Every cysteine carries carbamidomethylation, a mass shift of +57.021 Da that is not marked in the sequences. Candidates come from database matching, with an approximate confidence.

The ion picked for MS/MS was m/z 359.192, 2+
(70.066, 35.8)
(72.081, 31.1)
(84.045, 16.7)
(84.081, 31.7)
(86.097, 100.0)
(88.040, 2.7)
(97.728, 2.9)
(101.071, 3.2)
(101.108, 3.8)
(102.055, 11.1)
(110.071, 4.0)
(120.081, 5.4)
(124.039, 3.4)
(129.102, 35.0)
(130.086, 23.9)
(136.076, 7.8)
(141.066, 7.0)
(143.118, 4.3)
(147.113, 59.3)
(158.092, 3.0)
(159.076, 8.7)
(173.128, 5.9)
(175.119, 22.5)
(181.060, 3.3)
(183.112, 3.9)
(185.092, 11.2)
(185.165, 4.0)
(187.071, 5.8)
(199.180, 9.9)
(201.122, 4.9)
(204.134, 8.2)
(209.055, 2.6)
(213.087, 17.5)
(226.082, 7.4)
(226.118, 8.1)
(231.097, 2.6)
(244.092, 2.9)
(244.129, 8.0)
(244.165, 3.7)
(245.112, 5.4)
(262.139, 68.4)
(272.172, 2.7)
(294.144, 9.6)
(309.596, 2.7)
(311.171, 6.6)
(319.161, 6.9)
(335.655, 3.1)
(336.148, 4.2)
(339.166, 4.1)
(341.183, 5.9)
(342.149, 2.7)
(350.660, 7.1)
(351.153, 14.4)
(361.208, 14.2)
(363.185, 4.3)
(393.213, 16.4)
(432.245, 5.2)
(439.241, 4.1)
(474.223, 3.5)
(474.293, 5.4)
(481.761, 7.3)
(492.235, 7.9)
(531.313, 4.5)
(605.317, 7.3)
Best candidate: GEVLDGK (prob. 0.98)
Calculated mass: 716.3705 Da | Backbone bonds with an ion: 5 of 6 | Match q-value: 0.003 | Observed mass: 716.369 Da | Order taken from the database: G1-E2
Fragment annotation:
(70.066, 35.8) unknown
(72.081, 31.1) imm. V
(84.045, 16.7) imm. E-18
(84.081, 31.7) imm. K-17
(86.097, 100.0) imm. L/I
(88.040, 2.7) imm. D
(97.728, 2.9) unknown
(101.071, 3.2) unknown
(101.108, 3.8) imm. K
(102.055, 11.1) imm. E
(110.071, 4.0) unknown
(120.081, 5.4) unknown
(124.039, 3.4) unknown
(129.102, 35.0) y1-18
(130.086, 23.9) y1-17
(136.076, 7.8) unknown
(141.066, 7.0) unknown
(143.118, 4.3) unknown
(147.113, 59.3) y1
(158.092, 3.0) unknown
(159.076, 8.7) a2
(173.128, 5.9) unknown
(175.119, 22.5) unknown
(181.060, 3.3) unknown
(183.112, 3.9) unknown
(185.092, 11.2) unknown
(185.165, 4.0) unknown
(187.071, 5.8) b2
(199.180, 9.9) unknown
(201.122, 4.9) unknown
(204.134, 8.2) y2
(209.055, 2.6) unknown
(213.087, 17.5) unknown
(226.082, 7.4) unknown
(226.118, 8.1) unknown
(231.097, 2.6) unknown
(244.092, 2.9) unknown
(244.129, 8.0) unknown
(244.165, 3.7) unknown
(245.112, 5.4) unknown
(262.139, 68.4) unknown
(272.172, 2.7) unknown
(294.144, 9.6) unknown
(309.596, 2.7) unknown
(311.171, 6.6) unknown
(319.161, 6.9) y3
(335.655, 3.1) unknown
(336.148, 4.2) unknown
(339.166, 4.1) unknown
(341.183, 5.9) unknown
(342.149, 2.7) unknown
(350.660, 7.1) unknown
(351.153, 14.4) unknown
(361.208, 14.2) unknown
(363.185, 4.3) unknown
(393.213, 16.4) unknown
(432.245, 5.2) y4
(439.241, 4.1) unknown
(474.223, 3.5) unknown
(474.293, 5.4) unknown
(481.761, 7.3) unknown
(492.235, 7.9) unknown
(531.313, 4.5) y5
(605.317, 7.3) unknown

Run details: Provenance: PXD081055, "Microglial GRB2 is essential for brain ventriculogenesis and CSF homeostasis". The sample was prepared from Mus musculus. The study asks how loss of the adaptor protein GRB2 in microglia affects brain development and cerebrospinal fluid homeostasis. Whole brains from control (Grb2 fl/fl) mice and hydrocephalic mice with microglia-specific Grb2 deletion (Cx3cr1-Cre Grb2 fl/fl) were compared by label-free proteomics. The sample: material: whole brain; genotype: microglia-specific Grb2 knockout (Cx3cr1-Cre Grb2 fl/fl); health: hydrocephalus. Protease used: trypsin. Spectra were acquired by HCD fragmentation; the instrument was Q Exactive Plus.